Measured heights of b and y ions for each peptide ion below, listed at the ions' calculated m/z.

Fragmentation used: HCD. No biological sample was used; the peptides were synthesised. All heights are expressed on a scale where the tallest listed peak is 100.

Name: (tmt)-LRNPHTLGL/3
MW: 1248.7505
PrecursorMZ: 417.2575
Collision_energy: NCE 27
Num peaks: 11
132.102 28 y1
189.123 39 y2
250.181 1 b2 2+
307.203 5 b3 2+
355.729 2 b4 2+
403.255 2 y4
424.259 66 b5 2+
474.782 96 b6 2+
531.325 55 b7 2+
559.835 100 b8 2+
613.398 1 b3

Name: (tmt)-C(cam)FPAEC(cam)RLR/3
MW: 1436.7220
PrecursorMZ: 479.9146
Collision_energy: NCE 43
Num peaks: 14
175.119 83 y1
222.656 3 y3 2+
288.203 16 y2
302.671 35 y4 2+
390.201 100 b1
451.237 21 y7 2+
524.771 10 y8 2+
537.269 67 b2
604.335 5 y4
634.322 3 b3
705.359 7 b4
804.414 3 y6
834.402 4 b5
901.467 4 y7

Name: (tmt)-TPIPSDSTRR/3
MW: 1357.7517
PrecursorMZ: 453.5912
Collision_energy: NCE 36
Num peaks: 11
175.119 32 y1
260.154 100 y4 2+
331.220 86 y2
409.709 49 y7 2+
514.777 31 y9 2+
519.300 7 y4
541.355 51 b3
592.827 8 b9 2+
721.359 5 y6
818.411 17 y7
840.466 10 b6

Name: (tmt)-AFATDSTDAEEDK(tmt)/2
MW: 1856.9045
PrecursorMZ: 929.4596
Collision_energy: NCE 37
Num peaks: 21
301.207 63 b1
376.276 100 y1
448.276 44 b2
491.303 22 y2
519.313 27 b3
620.345 33 y3
735.387 48 b5
749.388 9 y4
820.425 38 y5
822.419 9 b6
923.467 5 b7
935.452 8 y6
1036.500 9 y7
1038.494 32 b8
1109.531 9 b9
1123.532 23 y8
1238.574 17 b10
1339.606 9 y10
1410.643 8 y11
1482.643 17 b12
1557.712 6 y12

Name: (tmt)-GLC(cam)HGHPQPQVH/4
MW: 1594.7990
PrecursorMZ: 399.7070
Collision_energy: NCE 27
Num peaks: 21
156.077 60 y1
240.632 15 y4 2+
255.145 38 y2
287.192 14 b1
349.186 15 b4 2+
353.188 38 y6 2+
372.857 14 b8 3+
377.697 26 b5 2+
383.204 6 y3
400.276 26 b2
446.226 74 b6 2+
450.228 5 y8 2+
480.257 100 y4
494.753 5 b7 2+
518.757 5 y9 2+
558.782 29 b8 2+
560.306 23 b3
671.338 9 b10 2+
697.365 18 b4
705.368 10 y6
754.387 51 b5